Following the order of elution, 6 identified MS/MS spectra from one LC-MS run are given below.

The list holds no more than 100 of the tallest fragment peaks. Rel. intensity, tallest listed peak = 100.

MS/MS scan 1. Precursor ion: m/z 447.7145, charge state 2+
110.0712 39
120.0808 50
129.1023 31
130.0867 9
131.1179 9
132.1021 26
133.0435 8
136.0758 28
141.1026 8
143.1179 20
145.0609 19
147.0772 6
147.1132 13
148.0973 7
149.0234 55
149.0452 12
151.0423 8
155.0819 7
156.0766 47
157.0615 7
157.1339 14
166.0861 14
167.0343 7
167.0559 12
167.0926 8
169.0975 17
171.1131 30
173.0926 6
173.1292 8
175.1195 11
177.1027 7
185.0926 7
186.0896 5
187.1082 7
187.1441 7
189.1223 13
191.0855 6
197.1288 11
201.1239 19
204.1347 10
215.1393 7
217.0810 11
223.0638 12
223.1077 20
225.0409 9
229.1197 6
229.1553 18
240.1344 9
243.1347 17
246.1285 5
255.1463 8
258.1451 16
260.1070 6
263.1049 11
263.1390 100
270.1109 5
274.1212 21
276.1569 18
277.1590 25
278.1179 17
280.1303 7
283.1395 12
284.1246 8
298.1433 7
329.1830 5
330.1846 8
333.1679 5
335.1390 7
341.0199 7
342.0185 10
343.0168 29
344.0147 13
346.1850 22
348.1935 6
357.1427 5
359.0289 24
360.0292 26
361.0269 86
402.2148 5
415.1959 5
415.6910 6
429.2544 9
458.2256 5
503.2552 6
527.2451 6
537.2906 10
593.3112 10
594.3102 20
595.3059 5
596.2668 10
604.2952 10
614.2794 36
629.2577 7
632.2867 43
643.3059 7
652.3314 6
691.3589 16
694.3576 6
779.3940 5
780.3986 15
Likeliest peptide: KEAESSPF
Estimated confidence: confident
PTMs: none; Chemical formula: C39H59N9O15; Species: Danio rerio; Residues the ladder does not order: K1-E2
Peak annotations:
y_1	166.09
y_2	263.14
b_2	258.15
b_3	329.18
b_4	458.23
b_6	632.29
b_2-H2O	240.13
b_5-H2O	527.25
b_6-H2O	614.28
a_6	604.30
F immonium	120.08

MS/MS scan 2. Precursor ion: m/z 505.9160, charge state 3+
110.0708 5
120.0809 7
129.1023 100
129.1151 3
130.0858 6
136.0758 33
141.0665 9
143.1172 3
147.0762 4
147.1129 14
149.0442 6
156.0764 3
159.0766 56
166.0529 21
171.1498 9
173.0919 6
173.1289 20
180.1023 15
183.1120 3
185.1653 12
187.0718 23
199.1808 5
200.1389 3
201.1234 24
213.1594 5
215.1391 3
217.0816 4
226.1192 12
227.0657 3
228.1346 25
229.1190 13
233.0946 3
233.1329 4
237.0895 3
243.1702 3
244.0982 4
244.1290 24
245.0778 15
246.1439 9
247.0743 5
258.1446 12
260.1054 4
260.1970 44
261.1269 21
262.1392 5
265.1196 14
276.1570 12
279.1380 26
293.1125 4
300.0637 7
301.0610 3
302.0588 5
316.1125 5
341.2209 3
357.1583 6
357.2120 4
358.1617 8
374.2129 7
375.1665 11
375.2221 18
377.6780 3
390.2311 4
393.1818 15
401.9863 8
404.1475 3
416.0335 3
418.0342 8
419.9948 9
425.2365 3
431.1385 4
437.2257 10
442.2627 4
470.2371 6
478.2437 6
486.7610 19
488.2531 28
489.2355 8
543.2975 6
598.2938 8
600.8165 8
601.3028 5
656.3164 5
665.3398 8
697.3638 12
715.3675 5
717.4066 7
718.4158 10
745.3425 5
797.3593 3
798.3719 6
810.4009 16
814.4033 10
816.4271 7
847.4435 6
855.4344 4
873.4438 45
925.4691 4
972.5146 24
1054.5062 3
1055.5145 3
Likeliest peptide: DAEDIVGTARPDEK
Estimated confidence: confident
PTMs: none; Chemical formula: C62H102N18O26; Species: Danio rerio; Residues the ladder does not order: D1-A2, A9-D12
Peak annotations:
y_1	147.11
y_2	276.16
y_6	715.37
y_7	816.43
y_8	873.44
y_8^2	437.23
y_9	972.51
y_9^2	486.76
y_10^2	543.30
y_11^2	600.82
y_12^2	665.34
b_2	187.07
b_3	316.11
b_4	431.14
y_1-H2O	129.10
y_1-NH3	130.09
y_2-H2O	258.14
y_6-H2O	697.36
y_8-H2O	855.43
y_9-NH3^2	478.24
a_2	159.08
internal EDI	358.16
R immonium	129.12

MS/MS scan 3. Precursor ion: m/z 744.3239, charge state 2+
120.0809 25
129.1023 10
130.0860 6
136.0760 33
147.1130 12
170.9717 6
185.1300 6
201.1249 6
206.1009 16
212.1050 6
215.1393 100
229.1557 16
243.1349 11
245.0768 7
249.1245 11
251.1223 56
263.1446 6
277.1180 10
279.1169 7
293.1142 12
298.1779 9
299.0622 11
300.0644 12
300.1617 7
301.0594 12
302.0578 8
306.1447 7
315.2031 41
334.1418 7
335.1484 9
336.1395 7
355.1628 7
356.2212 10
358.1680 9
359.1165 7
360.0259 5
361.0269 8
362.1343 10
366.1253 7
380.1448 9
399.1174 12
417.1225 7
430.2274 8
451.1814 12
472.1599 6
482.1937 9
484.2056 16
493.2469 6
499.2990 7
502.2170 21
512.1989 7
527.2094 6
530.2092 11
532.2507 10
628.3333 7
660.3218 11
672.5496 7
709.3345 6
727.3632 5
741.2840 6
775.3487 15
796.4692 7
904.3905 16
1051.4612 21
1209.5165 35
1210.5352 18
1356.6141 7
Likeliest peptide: MFGTFEDTEDPAK
Estimated confidence: confident
PTMs: none; Chemical formula: C65H94N14O24S; Species: Danio rerio; Residues the ladder does not order: M1-F2, T8-E9, P11-A12
Peak annotations:
y_1	147.11
y_3	315.20
y_4	430.23
y_6	660.32
y_7	775.35
y_8	904.39
y_9	1051.46
b_2	279.12
b_3	336.14
y_1-H2O	129.10
y_1-NH3	130.09
y_2-NH3	201.12
y_3-NH3	298.18
a_2	251.12
internal FGT	306.14
F immonium	120.08

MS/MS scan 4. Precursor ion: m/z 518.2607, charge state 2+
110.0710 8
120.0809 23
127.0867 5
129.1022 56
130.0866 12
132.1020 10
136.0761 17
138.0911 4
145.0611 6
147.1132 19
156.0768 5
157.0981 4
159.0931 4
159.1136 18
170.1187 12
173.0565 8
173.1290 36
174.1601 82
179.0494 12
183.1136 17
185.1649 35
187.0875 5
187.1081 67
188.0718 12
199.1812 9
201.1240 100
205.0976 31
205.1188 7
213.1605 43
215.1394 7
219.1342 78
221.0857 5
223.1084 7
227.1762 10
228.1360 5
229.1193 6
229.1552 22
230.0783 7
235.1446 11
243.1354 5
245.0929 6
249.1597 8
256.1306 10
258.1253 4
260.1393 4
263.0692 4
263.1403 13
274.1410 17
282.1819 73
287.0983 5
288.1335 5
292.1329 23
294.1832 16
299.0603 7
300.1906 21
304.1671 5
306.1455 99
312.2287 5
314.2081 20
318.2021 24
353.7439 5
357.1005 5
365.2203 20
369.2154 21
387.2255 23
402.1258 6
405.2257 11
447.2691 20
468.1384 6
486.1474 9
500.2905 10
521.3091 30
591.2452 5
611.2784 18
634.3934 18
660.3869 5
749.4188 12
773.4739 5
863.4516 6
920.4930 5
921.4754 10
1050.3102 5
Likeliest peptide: N(+0.98)GNDLGVAFK
Estimated confidence: probable
PTMs: deamidation on N1; Chemical formula: C45H70N12O16; Species: Danio rerio; Residues the ladder does not order: G6-V7
Peak annotations:
y_1	147.11
y_2	294.18
y_3	365.22
y_5	521.31
y_6	634.39
y_7	749.42
y_8	863.45
y_9	920.49
b_2	173.06
b_3	287.10
b_4	402.13
y_1-H2O	129.10
y_1-NH3	130.09
y_4-NH3	447.27
a_2	145.06
F immonium	120.08

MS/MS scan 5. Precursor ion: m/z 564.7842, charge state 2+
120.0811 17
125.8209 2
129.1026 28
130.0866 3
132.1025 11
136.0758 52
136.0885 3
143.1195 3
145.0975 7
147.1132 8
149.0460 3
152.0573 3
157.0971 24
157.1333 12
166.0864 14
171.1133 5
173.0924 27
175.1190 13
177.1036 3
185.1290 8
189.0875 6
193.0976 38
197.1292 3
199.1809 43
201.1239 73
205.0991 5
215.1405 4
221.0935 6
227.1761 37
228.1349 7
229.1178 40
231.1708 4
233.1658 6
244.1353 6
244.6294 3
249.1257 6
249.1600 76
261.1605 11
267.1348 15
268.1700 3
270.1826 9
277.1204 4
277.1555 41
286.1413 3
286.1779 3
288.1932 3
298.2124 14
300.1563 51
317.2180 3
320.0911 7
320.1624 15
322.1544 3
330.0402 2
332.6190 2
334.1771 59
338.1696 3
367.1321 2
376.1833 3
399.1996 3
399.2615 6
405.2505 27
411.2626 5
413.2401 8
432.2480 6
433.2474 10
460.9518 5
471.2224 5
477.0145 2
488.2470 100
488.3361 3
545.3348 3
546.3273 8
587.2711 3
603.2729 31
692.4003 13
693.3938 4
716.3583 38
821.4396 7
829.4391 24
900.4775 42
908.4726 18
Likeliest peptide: GYSEFLDAVK
Estimated confidence: probable
PTMs: none; Chemical formula: C52H77N11O17; Species: Danio rerio; Residues the ladder does not order: G1-Y2, A8-V9
Peak annotations:
y_1	147.11
y_3	317.22
y_4	432.25
y_5	545.33
y_6	692.40
y_7	821.44
y_8	908.47
b_2	221.09
y_1-H2O	129.10
y_1-NH3	130.09
a_2	193.10
F immonium	120.08
Y immonium	136.08

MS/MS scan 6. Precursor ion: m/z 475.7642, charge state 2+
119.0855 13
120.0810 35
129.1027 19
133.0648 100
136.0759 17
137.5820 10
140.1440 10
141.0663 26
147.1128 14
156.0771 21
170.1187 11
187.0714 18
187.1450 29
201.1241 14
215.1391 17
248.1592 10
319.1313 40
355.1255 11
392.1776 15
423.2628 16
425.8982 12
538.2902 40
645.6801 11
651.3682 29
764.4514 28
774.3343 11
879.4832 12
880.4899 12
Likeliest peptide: ADLLDYIK
Estimated confidence: confident
PTMs: none; Chemical formula: C44H71N9O14; Residues the ladder does not order: Y6-I7
Peak annotations:
y_1	147.11
y_3	423.26
y_4	538.29
y_5	651.37
y_6	764.45
y_7	879.48
b_2	187.07
y_1-H2O	129.10
Y immonium	136.08
y_7 13C	880.49

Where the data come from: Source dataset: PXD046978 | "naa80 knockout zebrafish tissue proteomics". The material is from Danio rerio. Tissue lysis in NP-40 buffer, reduction/alkylation, protein aggregation capture on magnetic beads, trypsin/LysC digestion, C18 desalting; nanoLC 50 cm C18, 195 min gradient, Orbitrap Exploris 480 DDA Top15 HCD. Conditions of this sample: material: gut; genotype: wild type. Protease used: trypsin. Instrument: Orbitrap Exploris 480; fragmentation: HCD.